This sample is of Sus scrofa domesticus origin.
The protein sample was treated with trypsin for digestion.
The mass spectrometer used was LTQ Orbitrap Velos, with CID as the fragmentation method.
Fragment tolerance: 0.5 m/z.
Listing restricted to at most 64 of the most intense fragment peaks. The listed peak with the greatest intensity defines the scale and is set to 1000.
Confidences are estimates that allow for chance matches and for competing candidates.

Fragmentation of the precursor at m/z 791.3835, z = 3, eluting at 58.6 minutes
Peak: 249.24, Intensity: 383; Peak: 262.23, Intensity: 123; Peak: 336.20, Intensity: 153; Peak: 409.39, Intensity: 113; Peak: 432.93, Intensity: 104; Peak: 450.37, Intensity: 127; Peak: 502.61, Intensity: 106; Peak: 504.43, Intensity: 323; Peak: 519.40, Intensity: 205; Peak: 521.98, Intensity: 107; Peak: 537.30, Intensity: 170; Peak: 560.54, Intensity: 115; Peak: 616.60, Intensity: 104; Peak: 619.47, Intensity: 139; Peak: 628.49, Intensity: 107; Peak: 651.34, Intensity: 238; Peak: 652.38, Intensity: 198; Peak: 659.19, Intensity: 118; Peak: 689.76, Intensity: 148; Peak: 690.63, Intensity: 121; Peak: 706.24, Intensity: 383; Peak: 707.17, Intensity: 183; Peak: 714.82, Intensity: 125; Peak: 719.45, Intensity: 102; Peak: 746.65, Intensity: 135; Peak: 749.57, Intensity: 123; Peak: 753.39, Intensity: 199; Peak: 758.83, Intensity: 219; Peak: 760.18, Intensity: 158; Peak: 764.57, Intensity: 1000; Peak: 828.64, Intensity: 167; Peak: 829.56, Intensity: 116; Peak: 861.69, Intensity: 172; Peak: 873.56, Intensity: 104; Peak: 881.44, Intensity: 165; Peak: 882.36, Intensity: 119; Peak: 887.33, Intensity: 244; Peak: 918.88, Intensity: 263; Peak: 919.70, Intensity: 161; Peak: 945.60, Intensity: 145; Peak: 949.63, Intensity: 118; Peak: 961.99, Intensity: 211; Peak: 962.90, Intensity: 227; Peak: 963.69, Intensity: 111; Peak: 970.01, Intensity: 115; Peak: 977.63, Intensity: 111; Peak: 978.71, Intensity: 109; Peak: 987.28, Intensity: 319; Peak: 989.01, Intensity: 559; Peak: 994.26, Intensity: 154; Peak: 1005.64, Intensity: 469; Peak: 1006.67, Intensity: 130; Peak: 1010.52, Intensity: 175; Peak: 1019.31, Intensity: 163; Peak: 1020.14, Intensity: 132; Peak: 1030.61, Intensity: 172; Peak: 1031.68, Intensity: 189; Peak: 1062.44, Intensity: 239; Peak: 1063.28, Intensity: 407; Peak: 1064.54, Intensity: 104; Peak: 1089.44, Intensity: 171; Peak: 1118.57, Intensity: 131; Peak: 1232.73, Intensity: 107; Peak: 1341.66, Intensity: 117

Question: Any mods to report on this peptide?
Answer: Modified: yes (cyclisation to pyroglutamate on the N-terminus and oxidation on M10).

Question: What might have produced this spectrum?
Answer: (pyro)-QHSNSNMVIM(ox)LIGNKSDLESR (98%)

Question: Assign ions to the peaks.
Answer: {"y2+": 262.23, "y4+": 504.43, "y5+": 619.47, "y6+": 706.24, "y9+": 1005.64, "y10+": 1118.57, "y11++": 616.60, "y13++": 746.65, "y15++": 861.69, "y16++": 918.88, "y17++": 961.99, "y18++": 1019.31, "b2+": 249.24, "b3+": 336.20, "b4+": 450.37, "b5+": 537.30, "b6+": 651.34, "b8+": 881.44, "y6+ M+1": 707.17, "b8+ M+1": 882.36, "y9+ M+1": 1006.67}

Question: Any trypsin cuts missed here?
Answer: Missed sites: 1, after K15.

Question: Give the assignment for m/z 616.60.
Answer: The peak at m/z 616.60 is assigned to y11++, which represents the last 11 residues (LIGNKSDLESR), charge 2+.

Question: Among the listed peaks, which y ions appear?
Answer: y2, y4, y5, y6, y9, y10, y11, y13, y15, y16, y17 and y18.